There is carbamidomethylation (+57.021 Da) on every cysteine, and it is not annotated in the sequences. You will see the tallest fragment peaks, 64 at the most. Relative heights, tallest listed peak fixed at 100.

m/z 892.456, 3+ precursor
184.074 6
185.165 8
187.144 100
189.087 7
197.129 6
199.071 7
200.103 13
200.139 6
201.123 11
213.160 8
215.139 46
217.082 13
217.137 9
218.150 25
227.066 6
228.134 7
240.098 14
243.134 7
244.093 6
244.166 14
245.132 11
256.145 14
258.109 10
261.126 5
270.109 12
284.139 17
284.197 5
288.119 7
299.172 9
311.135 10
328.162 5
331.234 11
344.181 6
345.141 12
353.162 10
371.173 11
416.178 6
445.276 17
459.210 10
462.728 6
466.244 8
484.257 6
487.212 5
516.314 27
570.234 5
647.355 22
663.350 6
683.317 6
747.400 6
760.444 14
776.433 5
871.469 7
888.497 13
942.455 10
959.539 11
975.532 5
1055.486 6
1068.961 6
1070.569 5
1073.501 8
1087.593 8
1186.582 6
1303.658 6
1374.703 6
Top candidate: TLEDPWSIM[+15.9949]LVASEQAQLMANLAK
Est. probability: 99%
PTMs: oxidation on M9
Matched intensity: 83%
Observed mass: 2674.346 Da
Order not fixed by the main ion series: T1-L2, P5-I8, M9-V11, S13-E14, A23-K24
Marked peaks: internal-LV-CO (185.165), a2 (187.144), internal-SE-CO (189.087), b2-H2O (197.129), internal-SE-H2O (199.071), internal-QA (200.103), y2-H2O (200.139), y2-NH3 (201.123), internal-LV (213.160), b2 (215.139), internal-SE (217.082), internal-LM-CO (217.137), y2 (218.150), internal-NL (228.134), internal-EQ-H2O (240.098), internal-LE (243.134), internal-LM (245.132), internal-PW-CO (256.145), internal-EQ (258.109), internal-IM[+15.9949] (261.126), internal-ASE-H2O (270.109), internal-PW (284.139), internal-LVA (284.197), internal-ASE (288.119), internal-ANL (299.172), internal-QAQ (328.162), y3 (331.234), b3 (344.181), internal-SEQ (345.141), internal-PWS-H2O (353.162), internal-PWS (371.173), internal-ASEQ (416.178), y4 (445.276), b4 (459.210), internal-PWSI (484.257), y5 (516.314), y6 (647.355), y7 (760.444), y8-NH3 (871.469), y8 (888.497), b8 (942.455), y9 (959.539), y10-NH3 (1070.569), y10 (1087.593), y12 (1303.658), y13 (1374.703)

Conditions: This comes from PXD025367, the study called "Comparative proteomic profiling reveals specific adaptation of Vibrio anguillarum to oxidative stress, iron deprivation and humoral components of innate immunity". Conditions of this sample: organism: Vibrio anguillarum. Digestion of the proteins employed trypsin. Fragmentation was carried out by HCD, with Q Exactive as the instrument.